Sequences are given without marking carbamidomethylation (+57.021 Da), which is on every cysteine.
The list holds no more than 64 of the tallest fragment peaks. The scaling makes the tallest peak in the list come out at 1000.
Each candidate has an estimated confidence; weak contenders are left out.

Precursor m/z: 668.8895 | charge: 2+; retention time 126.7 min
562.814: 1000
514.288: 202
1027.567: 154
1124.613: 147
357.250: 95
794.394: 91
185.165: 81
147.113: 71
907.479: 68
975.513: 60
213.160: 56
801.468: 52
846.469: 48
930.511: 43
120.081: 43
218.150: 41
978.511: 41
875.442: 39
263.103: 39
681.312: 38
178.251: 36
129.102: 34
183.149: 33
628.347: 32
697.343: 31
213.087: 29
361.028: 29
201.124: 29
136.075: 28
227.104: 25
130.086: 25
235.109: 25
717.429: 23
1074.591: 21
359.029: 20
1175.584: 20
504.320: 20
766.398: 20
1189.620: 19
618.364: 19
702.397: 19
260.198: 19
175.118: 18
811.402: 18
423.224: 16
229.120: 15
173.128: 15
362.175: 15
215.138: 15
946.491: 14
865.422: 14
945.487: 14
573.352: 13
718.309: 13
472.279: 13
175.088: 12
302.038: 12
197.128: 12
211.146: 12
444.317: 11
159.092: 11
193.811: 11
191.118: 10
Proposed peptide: VLPPEVEEILAK
Estimated confidence: 0.99
PTMs: none
Theoretical neutral mass: 1335.7650 Da
Precursor error: -0.4 ppm
Bonds covered: 9 of 11
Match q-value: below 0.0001
Protein match: Phosphotransferase (hxk-3, Q9N4A5)
Protein's organism: Caenorhabditis elegans
Residues the ladder does not order: V1-L2
Peak assignments: y1-H2O (129.10), y1-NH3 (130.09), y1 (147.11), int. LP-CO (183.15), a2 (185.17), y2-NH3 (201.12), int. LP (211.15), b2 (213.16), y2 (218.15), int. PE (227.10), int. EV (229.12), int. PPEV (423.22), y4 (444.32), y9^2 (514.29), y10^2 (562.81), y5 (573.35), int. PPEVEE (681.31), int. PEVEEI (697.34), y6 (702.40), y7 (801.47), b8-H2O (875.44), y8 (930.51), y9 (1027.57), y10 (1124.61)

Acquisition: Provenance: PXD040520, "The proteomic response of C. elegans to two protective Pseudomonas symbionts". In terms of species, the sample is from Caenorhabditis elegans. Recorded for this sample: material: whole body; genotype: wild type; treatment: Escherichia coli OP50 (control); time: 12 h post L4 (young adult); medium: peptone-free medium plates. Protease: trypsin. The spectra come from Orbitrap Fusion Lumos, and fragmentation was by HCD.